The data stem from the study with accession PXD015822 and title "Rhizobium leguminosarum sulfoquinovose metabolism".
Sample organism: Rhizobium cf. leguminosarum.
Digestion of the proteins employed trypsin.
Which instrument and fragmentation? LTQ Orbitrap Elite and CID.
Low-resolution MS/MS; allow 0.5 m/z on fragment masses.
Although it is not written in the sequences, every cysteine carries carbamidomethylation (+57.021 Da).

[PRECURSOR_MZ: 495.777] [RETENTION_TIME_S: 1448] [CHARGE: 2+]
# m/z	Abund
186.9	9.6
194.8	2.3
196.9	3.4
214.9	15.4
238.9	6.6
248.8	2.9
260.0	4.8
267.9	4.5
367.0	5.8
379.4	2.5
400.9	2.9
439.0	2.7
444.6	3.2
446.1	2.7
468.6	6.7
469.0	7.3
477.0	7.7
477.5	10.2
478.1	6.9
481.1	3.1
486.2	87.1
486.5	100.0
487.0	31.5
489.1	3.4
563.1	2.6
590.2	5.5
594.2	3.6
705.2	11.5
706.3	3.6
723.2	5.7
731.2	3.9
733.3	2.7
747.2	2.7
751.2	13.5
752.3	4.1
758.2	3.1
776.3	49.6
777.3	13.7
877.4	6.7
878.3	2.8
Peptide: LTADTTQIK (confidence 99%)
Elemental formula: C42H75N11O16
Calculated mass: 989.5393 Da
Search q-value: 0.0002
Neutral mass: 989.539 Da
Peaks accounted for:
a2 186.9
b2-18 196.9
b2 214.9
y2 260.0
b3-18 267.9
b4 400.9
precursor-18^2 486.5
y4 489.1
y5 590.2
y6 705.2
y6 13C 706.3
b7 731.2
y7-18 758.2
y7 776.3
y7 13C 777.3
y8 877.4
y8 13C 878.3